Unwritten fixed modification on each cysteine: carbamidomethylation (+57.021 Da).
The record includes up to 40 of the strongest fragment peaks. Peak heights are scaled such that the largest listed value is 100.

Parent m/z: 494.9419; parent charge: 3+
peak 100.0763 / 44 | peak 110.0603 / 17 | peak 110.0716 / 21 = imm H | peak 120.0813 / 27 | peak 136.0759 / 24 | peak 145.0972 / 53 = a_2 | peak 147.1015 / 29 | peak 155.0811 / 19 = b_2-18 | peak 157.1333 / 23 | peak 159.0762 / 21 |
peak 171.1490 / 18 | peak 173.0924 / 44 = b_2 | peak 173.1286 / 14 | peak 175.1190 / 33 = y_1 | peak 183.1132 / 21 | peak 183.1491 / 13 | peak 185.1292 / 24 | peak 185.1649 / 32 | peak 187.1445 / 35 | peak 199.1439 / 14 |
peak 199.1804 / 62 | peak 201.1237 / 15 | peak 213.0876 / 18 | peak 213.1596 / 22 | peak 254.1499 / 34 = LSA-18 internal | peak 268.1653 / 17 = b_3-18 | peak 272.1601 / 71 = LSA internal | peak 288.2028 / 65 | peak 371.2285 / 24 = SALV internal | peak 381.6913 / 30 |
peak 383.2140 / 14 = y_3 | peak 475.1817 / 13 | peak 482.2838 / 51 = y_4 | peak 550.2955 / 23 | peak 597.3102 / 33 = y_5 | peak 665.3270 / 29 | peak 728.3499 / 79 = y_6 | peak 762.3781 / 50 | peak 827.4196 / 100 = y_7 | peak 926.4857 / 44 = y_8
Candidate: ATLSALVVMDVHAR, very high, 99%
Modifications: none | From protein: AAA+ ATPase domain-containing protein (CHLRE_16g685450v5, A0A2K3CUR8) | Residues: 1308-1321 | Taxon: Chlamydomonas reinhardtii | Order not shown by the fragments: A1-T2, L3-L6, H12-A13

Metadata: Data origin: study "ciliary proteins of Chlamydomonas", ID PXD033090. The sample is from Chlamydomonas reinhardtii. Digestion: trypsin. Recorded with HCD fragmentation (instrument: Q Exactive HF).